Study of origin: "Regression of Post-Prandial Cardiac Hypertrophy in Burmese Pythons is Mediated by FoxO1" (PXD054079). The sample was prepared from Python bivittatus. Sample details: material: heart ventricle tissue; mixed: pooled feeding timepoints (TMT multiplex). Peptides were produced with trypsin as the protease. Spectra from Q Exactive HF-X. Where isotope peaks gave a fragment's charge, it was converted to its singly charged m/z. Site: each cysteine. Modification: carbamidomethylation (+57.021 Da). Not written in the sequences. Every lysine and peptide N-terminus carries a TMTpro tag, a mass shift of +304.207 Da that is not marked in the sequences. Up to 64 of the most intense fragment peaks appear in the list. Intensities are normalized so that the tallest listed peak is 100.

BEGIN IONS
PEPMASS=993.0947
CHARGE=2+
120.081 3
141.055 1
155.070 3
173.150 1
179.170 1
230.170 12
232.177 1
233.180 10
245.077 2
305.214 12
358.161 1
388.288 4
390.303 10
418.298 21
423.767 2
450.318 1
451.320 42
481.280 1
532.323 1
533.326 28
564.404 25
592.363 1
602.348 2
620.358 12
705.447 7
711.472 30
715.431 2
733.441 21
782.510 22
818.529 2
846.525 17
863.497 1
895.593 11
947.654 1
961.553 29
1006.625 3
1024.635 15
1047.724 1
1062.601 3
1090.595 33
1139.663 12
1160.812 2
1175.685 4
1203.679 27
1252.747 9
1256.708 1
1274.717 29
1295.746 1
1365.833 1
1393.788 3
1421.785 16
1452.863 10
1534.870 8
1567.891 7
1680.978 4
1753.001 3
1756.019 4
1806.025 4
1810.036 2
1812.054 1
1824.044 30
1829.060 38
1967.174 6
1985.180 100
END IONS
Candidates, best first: {"IDSLLDELAFLK": "near certain"}
Theoretical neutral mass: 1984.1742 Da
Bonds covered: 11 of 11
Protein match: Neurofilament light polypeptide (NEFL, A0A9F5IRL8)
Neutral mass: 1984.175 Da
Stretches of unproven order: none
Assignments: 1985.180 parent, 451.320 y1, 1090.595 b7, 711.472 y3, 961.553 b6, 1274.717 b9, 533.326 b2, 1203.679 b8, 564.404 y2, 782.510 y4, 733.441 b4, 418.298 b1, 846.525 b5, 1421.785 b10, 1024.635 y6, 620.358 b3, 305.214 intact tag, 1139.663 y7, 895.593 y5, 1452.863 y10, 390.303 a1, 1252.747 y8, 1534.870 b11, 1567.891 y11, 705.447 a4, 1175.685 a8, 1006.625 y6-H2O, 1393.788 a10, 1062.601 a7, 120.081 F immonium, 715.431 b4-H2O, 245.077 internal DE, 602.348 b3-H2O, 818.529 a5, 1256.708 b9-H2O, 358.161 internal LDE, 592.363 a3, 1365.833 y9